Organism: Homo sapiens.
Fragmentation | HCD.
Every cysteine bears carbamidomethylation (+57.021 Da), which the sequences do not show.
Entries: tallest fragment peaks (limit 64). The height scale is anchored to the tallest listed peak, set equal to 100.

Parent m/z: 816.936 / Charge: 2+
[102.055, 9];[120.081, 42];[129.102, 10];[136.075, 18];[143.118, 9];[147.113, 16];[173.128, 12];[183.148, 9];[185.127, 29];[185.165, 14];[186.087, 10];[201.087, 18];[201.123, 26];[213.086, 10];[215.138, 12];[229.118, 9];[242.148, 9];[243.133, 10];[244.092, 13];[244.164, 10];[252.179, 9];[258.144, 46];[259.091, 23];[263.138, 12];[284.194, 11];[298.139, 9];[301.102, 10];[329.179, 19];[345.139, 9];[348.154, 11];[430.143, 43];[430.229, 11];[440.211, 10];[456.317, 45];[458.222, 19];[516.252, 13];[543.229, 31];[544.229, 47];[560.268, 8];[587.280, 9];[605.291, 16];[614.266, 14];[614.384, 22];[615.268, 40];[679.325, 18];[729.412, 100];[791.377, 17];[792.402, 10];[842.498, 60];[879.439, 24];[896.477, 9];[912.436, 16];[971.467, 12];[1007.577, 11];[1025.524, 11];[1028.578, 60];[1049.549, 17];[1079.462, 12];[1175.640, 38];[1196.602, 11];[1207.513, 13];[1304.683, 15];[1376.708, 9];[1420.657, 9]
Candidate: SGIAEFWIN[+0.9840]GTPLVK (99%)
Calculated mass: 1631.8559 Da
Share of listed intensity explained: 53%
Cleavages seen: 9 of 14
Observed mass: 1631.857 Da
Peak labels: immonium E 102.06; immonium F 120.08; y1-H2O 129.10; y1 147.11; int(IA) 185.13; int(AE) 201.09; int(IN[+0.9840]-CO) 201.12; int(IN[+0.9840]) 229.12; int(GIA) 242.15; b3 258.14; b4 329.18; int(AEF) 348.15; a5 430.23; b5-H2O 440.21; y4 456.32; b5 458.22; b6-H2O 587.28; b6 605.29; y6 614.38; y7 729.41; b7 791.38; y8 842.50; y9 1028.58; y10 1175.64; y11 1304.68